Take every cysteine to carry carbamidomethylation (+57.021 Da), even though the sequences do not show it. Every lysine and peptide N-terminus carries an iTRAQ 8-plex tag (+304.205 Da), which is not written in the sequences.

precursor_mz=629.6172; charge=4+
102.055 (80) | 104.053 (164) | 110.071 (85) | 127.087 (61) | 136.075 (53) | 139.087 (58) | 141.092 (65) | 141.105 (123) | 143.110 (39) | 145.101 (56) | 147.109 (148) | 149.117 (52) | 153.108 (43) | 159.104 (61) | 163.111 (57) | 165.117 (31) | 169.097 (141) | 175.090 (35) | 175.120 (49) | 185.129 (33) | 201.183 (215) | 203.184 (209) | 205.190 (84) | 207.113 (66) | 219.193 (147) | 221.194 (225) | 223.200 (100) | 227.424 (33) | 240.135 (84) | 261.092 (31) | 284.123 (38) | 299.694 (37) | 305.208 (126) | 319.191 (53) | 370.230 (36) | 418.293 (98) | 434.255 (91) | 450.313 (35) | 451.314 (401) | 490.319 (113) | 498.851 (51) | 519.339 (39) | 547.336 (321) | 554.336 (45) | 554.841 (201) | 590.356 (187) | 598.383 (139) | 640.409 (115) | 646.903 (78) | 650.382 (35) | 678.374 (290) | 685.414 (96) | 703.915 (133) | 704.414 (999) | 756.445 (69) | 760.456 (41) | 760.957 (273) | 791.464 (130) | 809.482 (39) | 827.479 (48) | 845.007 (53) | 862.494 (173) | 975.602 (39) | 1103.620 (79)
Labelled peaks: y1+ (451.314), y2+ (598.383), y2++ (299.694), y3+ (685.414), y4+ (756.445), y5+ (827.479), b1+ (434.255), b2+ (547.336), b3++ (490.319), b4++ (554.841), b5++ (590.356), b6++ (646.903), b7++ (704.414), b8++ (760.957), b9++ (809.482), b10++ (845.007), a2+ (519.339), internal PA (169.097), internal AL (185.129), internal PAA (240.135), E immonium (102.055), tag ion (305.208)
Interpretation: ELKEALDLPAAASFK
Probability: 90%
Modified residues: only the fixed ones
Elemental formula: C94[13C]21H191N26[15N]3O32
Calculated mass: 2514.4826 Da
Error: -17.0 ppm
Share of listed intensity explained: 50%
Bonds covered: 14 of 14
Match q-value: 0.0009
From protein: Bifunctional purine biosynthesis protein ATIC (ATIC, A0A452F6I8)
Position in protein: 252-266

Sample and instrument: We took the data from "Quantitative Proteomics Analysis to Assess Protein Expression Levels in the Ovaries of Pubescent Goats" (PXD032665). The sample originates from Capra hircus. Sample details: strain: Anhui white goat; material: ovary; itraq mix: prepubertal and pubertal ovaries. Protease for the digest: trypsin. Measurements were performed with Q Exactive HF as the instrument.